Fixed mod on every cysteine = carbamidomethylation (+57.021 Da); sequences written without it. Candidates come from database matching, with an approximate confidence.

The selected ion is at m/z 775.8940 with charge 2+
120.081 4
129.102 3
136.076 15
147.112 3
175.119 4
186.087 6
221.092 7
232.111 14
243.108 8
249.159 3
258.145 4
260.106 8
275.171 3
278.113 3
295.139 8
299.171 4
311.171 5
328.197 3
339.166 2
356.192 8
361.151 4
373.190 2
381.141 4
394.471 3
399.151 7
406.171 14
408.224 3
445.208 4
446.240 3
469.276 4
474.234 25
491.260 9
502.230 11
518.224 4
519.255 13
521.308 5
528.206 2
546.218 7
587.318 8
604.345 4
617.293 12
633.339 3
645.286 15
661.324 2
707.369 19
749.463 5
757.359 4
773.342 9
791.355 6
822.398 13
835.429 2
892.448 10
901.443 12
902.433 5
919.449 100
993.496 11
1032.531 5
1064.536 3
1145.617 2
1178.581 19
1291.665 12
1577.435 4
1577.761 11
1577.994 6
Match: YGGQLIPN(+0.98)GEFVQK
P(correct): 0.98
Elemental formula: C71H107N17O22; Calculated monoisotopic mass: 1549.7777 Da; Mass error: -2.7 ppm; Explained intensity: 57%; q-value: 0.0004
Assignments: 147.11: y1, 275.17: y2, 521.31: y4, 707.37: y6, 822.40: y7, 919.45: y8, 1032.53: y9, 1145.62: y10, 221.09: b2, 278.11: b3, 406.17: b4, 519.26: b5, 901.44: b9, 129.10: y1-H2O, 258.15: y2-NH3, 260.11: b3-H2O, 502.23: b5-NH3, 491.26: a5, 186.09: internal GQ, 243.11: internal GGQ, 299.17: internal GQL, 356.19: internal GGQL, 399.15: internal PN(+0.98)GE, 546.22: internal PN(+0.98)GEF, 645.29: internal PN(+0.98)GEFV, 120.08: immonium F, 136.08: immonium Y

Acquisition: The biological source of the sample is Schistosoma mansoni. Sample details: material: esophageal fragment of adult worm; time: adult, 45 days after mouse infection. Digest: trypsin. The instrument was Q Exactive HF.